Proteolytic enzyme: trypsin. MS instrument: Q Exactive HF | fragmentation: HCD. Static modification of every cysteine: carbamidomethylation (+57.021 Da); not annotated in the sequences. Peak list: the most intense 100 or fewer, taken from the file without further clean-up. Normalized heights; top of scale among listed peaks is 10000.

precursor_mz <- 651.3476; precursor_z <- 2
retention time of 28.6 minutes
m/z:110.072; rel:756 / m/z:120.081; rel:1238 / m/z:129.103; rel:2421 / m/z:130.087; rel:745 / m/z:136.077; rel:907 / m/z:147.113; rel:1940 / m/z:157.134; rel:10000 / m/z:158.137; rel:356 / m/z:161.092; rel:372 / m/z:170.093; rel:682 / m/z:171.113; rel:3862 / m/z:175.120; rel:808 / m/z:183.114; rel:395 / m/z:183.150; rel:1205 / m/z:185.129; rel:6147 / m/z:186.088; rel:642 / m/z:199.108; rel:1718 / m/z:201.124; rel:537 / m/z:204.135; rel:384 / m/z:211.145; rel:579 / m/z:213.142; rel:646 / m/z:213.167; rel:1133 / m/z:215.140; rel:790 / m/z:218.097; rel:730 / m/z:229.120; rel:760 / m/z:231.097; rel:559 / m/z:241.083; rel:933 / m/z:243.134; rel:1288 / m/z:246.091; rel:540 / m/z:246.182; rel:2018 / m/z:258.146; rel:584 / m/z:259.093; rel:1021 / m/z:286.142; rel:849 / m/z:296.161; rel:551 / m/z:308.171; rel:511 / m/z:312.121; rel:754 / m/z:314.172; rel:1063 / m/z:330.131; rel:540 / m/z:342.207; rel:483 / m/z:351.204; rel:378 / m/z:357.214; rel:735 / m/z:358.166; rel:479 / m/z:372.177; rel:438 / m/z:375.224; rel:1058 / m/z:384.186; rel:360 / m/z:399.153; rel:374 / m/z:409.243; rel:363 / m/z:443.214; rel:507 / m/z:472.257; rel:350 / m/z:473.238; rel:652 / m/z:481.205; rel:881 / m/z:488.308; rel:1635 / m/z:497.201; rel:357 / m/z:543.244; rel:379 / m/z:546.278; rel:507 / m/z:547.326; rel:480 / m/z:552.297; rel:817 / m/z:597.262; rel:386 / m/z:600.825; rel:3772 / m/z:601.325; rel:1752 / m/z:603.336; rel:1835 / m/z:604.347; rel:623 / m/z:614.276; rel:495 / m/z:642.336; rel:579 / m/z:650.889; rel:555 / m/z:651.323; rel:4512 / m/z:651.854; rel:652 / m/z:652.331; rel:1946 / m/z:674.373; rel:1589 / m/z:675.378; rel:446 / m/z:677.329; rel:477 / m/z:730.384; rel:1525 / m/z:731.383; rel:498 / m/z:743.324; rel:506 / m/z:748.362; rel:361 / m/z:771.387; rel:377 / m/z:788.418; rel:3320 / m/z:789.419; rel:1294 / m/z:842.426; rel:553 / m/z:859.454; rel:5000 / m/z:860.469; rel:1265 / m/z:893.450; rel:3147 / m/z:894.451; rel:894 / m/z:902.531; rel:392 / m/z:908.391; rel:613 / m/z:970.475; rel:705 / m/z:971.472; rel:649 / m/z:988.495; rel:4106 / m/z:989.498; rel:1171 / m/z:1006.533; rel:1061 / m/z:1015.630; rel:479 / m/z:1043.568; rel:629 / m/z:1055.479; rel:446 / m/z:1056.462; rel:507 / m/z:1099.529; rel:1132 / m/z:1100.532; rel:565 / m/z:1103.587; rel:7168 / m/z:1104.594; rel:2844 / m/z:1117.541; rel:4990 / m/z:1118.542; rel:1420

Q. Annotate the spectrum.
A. y1 +R at 175.120; y6 at 730.384; y7 +Y at 893.450; y8 +I at 1006.533; y9 +P at 1103.587; y9 2+ at 552.297; y10 2+ +P at 600.825; b2 +TP at 199.108; b3 +P at 296.161; b4 +I at 409.243; a2 at 171.113; immonium Y at 136.077; y10 2+ iso1 at 601.325; y6 iso1 at 731.383; y7 iso1 at 894.451; y9 iso1 at 1104.594

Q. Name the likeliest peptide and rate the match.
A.
1. TPPIYGEQQIR - very high

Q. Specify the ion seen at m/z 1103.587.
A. m/z 1103.587 is y9: the last 9 residues (PIYGEQQIR), charge 1+.

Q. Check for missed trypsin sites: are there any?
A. No site was missed.

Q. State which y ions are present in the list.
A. y1, y6, y7, y8, y9 and y10.

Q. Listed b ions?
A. b2, b3 and b4.